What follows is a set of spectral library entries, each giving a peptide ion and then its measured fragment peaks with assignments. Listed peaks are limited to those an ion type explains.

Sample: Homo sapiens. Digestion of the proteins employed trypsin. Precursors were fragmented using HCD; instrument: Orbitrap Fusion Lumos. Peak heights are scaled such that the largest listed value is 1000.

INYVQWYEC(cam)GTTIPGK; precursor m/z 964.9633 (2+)
1) (129.1024;62) [y1-H2O]
2) (130.0864;35) [y1-NH3]
3) (136.0758;110) [immonium Y]
4) (147.1130;98) [y1]
5) (155.0816;46) [internal PG]
6) (186.1237;28) [y2-H2O]
7) (200.1399;30) [a2]
8) (204.1343;181) [y2]
9) (211.1077;63) [b2-NH3]
10) (228.1343;602) [b2]
11) (235.1442;74) [internal YV-CO]
12) (250.1188;55) [internal NY-CO]
13) (263.1390;33) [internal YV]
14) (278.1136;64) [internal NY]
15) (283.1764;44) [y3-H2O]
16) (301.1870;1000) [y3]
17) (315.1458;40) [internal QW]
18) (377.1815;71) [internal NYV]
19) (391.1978;456) [b3]
20) (414.2713;60) [y4]
21) (462.2711;31) [a4]
22) (490.2666;47) [b4]
23) (505.2432;36) [internal NYVQ]
24) (515.3191;26) [y5]
25) (607.2485;35) [internal QWYE]
26) (618.3230;33) [b5]
27) (673.3861;33) [y7]
28) (787.3781;27) [b6-NH3]
29) (804.4075;45) [b6]
30) (833.4218;53) [y8]
31) (962.4614;58) [y9]
32) (1125.5260;97) [y10]
33) (1311.6074;86) [y11]
34) (1422.6354;41) [y12-NH3]
35) (1439.6666;52) [y12]
36) (1440.6676;58) [y12 M+1]
Assignment confidence: very high

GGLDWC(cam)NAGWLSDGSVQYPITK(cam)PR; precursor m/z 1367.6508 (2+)
1) (159.0918;110) [immonium W]
2) (175.1193;94) [y1]
3) (255.1455;42) [y2-NH3]
4) (272.1718;392) [y2]
5) (275.0811;60) [internal C(cam)N]
6) (302.1136;31) [internal DW]
7) (343.1616;101) [b4]
8) (346.1180;41) [internal C(cam)NA]
9) (347.1172;54) [internal WC(cam)]
10) (457.2882;189) [y3]
11) (497.3093;40) [internal PITK(cam)]
12) (501.2464;86) [a5]
13) (529.2411;87) [b5]
14) (532.1988;49) [internal WC(cam)NA]
15) (558.3358;196) [y4]
16) (671.2560;42) [b6-H2O]
17) (671.4190;34) [y5]
18) (689.2744;63) [b6]
19) (751.4484;41) [y6-NH3]
20) (768.4728;1000) [y6]
21) (786.2837;55) [b7-NH3]
22) (857.3244;138) [b8-NH3]
23) (874.3514;91) [b8]
24) (914.3417;69) [b9-NH3]
25) (931.3715;46) [b9]
26) (931.5358;357) [y7]
27) (1042.5758;32) [y8-NH3]
28) (1059.5946;300) [y8]
29) (1100.4302;62) [b10-NH3]
30) (1117.4469;49) [b10]
31) (1158.6639;129) [y9]
32) (1230.5388;60) [b11]
33) (1245.6967;61) [y10]
34) (1302.7177;468) [y11]
35) (1417.7413;137) [y12]
36) (1487.7594;38) [y13-NH3]
37) (1504.7762;407) [y13]
38) (1617.8611;305) [y14]
39) (1803.9429;82) [y15]
40) (1860.9634;139) [y16]
41) (1931.9965;40) [y17]
Assignment confidence: high